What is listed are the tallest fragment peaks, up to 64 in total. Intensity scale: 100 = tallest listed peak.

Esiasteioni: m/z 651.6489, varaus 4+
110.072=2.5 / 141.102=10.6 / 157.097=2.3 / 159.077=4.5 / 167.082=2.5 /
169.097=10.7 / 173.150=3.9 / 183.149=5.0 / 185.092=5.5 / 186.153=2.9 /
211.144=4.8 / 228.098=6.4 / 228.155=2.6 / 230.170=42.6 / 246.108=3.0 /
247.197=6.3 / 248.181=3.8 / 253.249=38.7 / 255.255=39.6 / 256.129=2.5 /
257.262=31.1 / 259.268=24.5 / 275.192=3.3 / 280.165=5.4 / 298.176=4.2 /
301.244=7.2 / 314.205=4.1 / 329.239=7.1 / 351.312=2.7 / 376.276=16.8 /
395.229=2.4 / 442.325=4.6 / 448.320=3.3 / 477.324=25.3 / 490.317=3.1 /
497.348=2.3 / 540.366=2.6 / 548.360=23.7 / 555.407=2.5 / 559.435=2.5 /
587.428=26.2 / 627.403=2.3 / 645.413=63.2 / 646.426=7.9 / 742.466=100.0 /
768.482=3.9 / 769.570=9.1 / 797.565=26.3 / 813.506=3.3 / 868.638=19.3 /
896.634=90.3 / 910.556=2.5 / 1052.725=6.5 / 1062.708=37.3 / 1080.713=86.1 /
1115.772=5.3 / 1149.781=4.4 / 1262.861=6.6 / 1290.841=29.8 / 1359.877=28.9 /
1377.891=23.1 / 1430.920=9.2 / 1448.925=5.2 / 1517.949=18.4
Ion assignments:
376.28 y(1)
477.32 y(2)
548.36 y(3)
645.41 y(4)
742.47 y(5)
813.51 y(6)
910.56 y(7)
587.43 b(1)
797.57 b(3)
896.63 b(4)
497.35 b(5)(2+)
1080.71 b(6)
1377.89 b(9)
1448.93 b(10)
768.48 b(11)(2+)
627.40 y(4)-18
314.21 y(4)-18(2+)
1062.71 b(6)-18
1359.88 b(9)-18
1430.92 b(10)-18
1517.95 b(11)-18
559.44 a(1)
769.57 a(3)
868.64 a(4)
1052.73 a(6)
141.10 int. PA-28
157.10 int. PS-28
159.08 int. SA
167.08 int. PS-18
169.10 int. PA
183.15 int. PL-28
185.09 int. PS
211.14 int. PL
228.10 int. SAS-18
246.11 int. SAS
256.13 int. ASP
280.17 int. SPL-18
298.18 int. SPL
395.23 int. PSPL
230.17 intact tag
Likeliest peptide: (+229.16)-K(+229.16)PLVPSPLSASASPAPPATK(+229.16), probability 99%
PTMs: a TMT 6/10/11-plex tag on the N-terminus, a TMT 6/10/11-plex tag on K1 and a TMT 6/10/11-plex tag on K20 | Precursor error: -0.1 ppm | Organism: Pisum sativum | Observed mass: 2602.566 Da

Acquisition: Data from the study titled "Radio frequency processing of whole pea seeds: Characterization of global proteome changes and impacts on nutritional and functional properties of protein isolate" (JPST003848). Biological source: Lathyrus oleraceus subsp. oleraceus. Recorded for this sample: material: seed protein isolate. Digestion enzyme: trypsin. These spectra were measured on Q Exactive.